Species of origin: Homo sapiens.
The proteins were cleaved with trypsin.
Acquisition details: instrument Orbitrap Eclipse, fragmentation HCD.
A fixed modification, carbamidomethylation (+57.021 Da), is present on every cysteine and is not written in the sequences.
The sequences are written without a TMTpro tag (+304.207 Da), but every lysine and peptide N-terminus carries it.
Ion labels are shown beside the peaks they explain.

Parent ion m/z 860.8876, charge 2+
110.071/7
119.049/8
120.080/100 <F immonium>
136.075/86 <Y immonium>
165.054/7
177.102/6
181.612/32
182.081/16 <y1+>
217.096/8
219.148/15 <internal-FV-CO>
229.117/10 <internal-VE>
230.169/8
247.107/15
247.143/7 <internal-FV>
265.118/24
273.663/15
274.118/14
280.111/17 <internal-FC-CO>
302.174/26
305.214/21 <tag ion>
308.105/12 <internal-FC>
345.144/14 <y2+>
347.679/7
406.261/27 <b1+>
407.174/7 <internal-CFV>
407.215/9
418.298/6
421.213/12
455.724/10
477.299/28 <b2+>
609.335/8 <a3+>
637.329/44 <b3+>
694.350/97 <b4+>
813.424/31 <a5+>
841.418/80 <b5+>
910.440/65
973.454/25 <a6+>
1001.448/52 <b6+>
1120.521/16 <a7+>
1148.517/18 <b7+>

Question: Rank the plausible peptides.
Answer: TACGFCFVEYY
ID confidence: 99%

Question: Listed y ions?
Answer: y1 and y2.